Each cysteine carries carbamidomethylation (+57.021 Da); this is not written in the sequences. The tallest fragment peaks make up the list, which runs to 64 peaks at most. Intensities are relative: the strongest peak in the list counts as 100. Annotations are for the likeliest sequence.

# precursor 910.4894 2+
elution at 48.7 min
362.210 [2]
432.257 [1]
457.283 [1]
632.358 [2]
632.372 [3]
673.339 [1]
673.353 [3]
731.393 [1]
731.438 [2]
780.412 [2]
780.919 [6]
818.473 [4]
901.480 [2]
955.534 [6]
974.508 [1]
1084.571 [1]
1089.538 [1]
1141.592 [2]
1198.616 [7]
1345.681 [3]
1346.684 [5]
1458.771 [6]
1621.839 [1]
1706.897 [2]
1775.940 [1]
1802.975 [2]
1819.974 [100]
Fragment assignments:
  432.257 y_4
  632.372 y_6
  731.438 y_7
  818.473 y_8
  955.534 y_9
  1084.571 y_10
  1141.592 y_11
  1198.616 y_12
  1345.681 y_13
  673.353 y_13²⁺
  1458.771 y_14
  780.412 y_15²⁺
  1706.897 y_16
  362.210 b_3
  1089.538 b_10
  457.283 b_4-H2O
  901.480 p-H2O²⁺
  1819.974 p
  1346.684 y_13 isotope
Shortlist: {"LFTLFGGEHSVSIGSIR": "very strong"}
Elemental formula: C83H130N22O24; Theoretical neutral mass: 1818.9628 Da; Intensity explained: 91%; Backbone bonds with an ion: 12 of 16; Protein match: Agmatinase (speB, A0A3M7LBE3); Location: 98-114; Observed mass: 1818.964 Da; Stretches of unproven order: S12-I13, G14-R17

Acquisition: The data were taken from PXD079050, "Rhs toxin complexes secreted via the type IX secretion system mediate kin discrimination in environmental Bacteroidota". Organism(s): Chryseobacterium nematophagum. Protease used: trypsin. The measurements were made on timsTOF HT.